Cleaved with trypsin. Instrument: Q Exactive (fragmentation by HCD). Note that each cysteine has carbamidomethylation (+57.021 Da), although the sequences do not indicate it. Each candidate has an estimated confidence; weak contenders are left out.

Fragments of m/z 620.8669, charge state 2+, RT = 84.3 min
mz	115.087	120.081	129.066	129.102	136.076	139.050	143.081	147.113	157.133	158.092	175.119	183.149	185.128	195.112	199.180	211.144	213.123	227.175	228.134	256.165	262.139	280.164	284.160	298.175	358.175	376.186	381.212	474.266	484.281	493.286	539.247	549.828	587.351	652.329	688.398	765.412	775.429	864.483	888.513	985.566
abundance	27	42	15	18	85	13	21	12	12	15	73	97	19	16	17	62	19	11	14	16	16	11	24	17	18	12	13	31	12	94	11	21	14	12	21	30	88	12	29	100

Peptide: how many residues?
Residue count: 12.

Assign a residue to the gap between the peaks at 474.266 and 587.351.
The spacing comes out at 113.085. That corresponds to leucine or isoleucine (L/I), residue mass 113.084.

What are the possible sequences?
  AALPLSTIIADR, probability 0.99

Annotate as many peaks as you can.
a2 = 115.087 | b2 = 143.081 | AL-CO internal = 157.133 | y1-NH3 = 158.092 | y1 = 175.119 | LP-CO internal = 183.149 | AL internal = 185.128 | II-CO internal = 199.180 | LP internal = 211.144 | II internal = 227.175 | b3 = 256.165 | PLS-H2O internal = 280.164 | PLS internal = 298.175 | y4 = 474.266 | y9-H2O++ = 484.281 | y9++ = 493.286 | y10++ = 549.828 | y5 = 587.351 | y6 = 688.398 | y7 = 775.429 | y8 = 888.513 | y9 = 985.566

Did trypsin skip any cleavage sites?
None were missed.